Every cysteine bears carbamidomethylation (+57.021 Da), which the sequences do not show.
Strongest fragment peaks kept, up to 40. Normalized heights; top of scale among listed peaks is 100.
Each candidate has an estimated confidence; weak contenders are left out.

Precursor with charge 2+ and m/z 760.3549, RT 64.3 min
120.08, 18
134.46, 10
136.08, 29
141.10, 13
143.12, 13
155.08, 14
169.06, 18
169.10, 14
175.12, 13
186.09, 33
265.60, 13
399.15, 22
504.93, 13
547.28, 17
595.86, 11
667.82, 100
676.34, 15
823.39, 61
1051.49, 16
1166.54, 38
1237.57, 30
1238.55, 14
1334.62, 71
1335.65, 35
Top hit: GQPADDIFESIGDR
Posterior probability: 0.99
Close rivals: none close
Elemental formula: C64H98N18O25; Calculated mass: 1518.6951 Da; Precursor error: +0.1 ppm; Matched intensity: 74%; Cleavages seen: 7 of 13; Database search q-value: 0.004; Protein's organism: Rattus norvegicus; Termini: one end was not made by the enzyme
Fragment matches: 120.08: F immonium, 141.10: PA-28 internal, 169.06: b2-17, 169.10: PA internal, 175.12: y1, 186.09: b2, 399.15: PADD internal, 547.28: y5, 667.82: y12^2+, 823.39: y7, 1051.49: y9, 1166.54: y10, 1237.57: y11, 1334.62: y12

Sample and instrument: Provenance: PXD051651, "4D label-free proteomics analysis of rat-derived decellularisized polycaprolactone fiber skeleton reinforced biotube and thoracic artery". The sample under study is from Rattus norvegicus. Conditions of this sample: material: decellularized polycaprolactone fiber reinforced biotube. Digestion enzyme: trypsin. Mass spectrometer Orbitrap Fusion, fragmentation HCD.